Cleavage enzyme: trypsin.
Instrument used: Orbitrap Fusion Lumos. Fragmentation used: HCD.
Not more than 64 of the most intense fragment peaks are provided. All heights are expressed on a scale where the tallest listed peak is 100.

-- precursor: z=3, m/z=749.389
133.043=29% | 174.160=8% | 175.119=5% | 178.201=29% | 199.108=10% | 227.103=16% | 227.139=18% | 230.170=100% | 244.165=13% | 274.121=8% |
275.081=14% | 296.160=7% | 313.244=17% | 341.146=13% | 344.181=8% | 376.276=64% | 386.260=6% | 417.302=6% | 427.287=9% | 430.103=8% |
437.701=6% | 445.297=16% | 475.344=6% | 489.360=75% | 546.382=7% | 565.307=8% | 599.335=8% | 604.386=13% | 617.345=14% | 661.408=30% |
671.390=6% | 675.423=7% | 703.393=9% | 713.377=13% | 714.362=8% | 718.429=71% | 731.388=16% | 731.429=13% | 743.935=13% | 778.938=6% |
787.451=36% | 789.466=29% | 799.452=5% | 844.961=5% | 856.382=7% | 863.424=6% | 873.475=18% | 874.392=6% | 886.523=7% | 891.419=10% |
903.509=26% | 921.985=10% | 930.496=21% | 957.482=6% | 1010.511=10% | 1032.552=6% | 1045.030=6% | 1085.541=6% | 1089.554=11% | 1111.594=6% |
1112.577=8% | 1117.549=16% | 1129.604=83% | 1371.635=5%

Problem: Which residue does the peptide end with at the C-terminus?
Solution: K (lysine).

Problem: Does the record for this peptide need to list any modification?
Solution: Yes. Reportable: acetylation on the N-terminus, carbamidomethylation on C3, a TMT 6/10/11-plex tag on K8 and a TMT 6/10/11-plex tag on K17.

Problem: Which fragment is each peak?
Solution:
immonium C(cam): 133.043
int. PE-28: 199.108
int. PE: 227.103
b2: 227.139
intact tag: 230.170
int. LC(+57.02): 274.121
int. C(+57.02)N: 275.081
int. PEN: 341.146
y1: 376.276
int. SK(+229.16)-28: 417.302
int. SK(+229.16)-18: 427.287
int. SK(+229.16): 445.297
y2: 489.360
y9(2+): 565.307
y3: 604.386
int. GDSK(+229.16): 617.345
y4: 661.408
int. SK(+229.16)PE: 671.390
y5: 718.429
y10(2+): 743.935
y11-17(2+): 778.938
y11(2+): 787.451
y6: 789.466
y12(2+): 844.961
y13(2+): 873.475
y7: 903.509
y14-17(2+): 921.985
y14(2+): 930.496
y15(2+): 1010.511
y8: 1032.552
a8: 1089.554
y9-18: 1111.594
y9-17: 1112.577
b8: 1117.549
y9: 1129.604

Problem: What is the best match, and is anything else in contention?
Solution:
  (+42.01)-ALC(+57.02)NGDSK(+229.16)PENAGGDLK(+229.16) - confident, 99%